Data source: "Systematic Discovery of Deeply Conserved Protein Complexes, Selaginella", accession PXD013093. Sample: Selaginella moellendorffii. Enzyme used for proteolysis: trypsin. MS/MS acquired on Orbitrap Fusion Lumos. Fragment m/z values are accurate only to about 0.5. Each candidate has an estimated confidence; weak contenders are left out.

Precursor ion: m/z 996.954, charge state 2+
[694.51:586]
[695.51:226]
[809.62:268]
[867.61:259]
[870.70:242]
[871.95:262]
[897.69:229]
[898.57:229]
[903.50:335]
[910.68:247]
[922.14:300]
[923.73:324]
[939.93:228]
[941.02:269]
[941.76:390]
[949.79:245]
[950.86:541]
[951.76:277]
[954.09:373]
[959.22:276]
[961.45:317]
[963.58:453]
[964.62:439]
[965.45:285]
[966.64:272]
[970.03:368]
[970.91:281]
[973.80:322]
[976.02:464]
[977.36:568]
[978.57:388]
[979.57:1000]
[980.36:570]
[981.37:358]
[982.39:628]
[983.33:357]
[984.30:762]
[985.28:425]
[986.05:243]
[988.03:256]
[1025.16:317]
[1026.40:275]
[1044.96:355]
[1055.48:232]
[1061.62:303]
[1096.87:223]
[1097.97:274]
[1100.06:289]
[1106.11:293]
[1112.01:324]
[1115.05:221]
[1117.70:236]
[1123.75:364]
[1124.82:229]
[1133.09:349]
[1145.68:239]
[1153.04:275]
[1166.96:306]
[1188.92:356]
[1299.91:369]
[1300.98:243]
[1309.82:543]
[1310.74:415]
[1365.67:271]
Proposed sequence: GDDVALLWEANDPGFDMK - 0.90
Elemental formula: C88H129N21O30S
Monoisotopic mass: 1991.8935 Da
Bond coverage: 5 of 17
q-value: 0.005
Taxon: Selaginella moellendorffii
Neutral mass: 1991.893 Da
Interpreted peaks: 694.51 (y6), 809.62 (y7), 923.73 (y8), 1123.75 (y10), 1309.82 (y11), 870.70 (b8), 1299.91 (b12), 988.03 (p-H2O 2+), 695.51 (y6 isotope), 1124.82 (y10 isotope), 1300.98 (b12 isotope), 1310.74 (y11 isotope)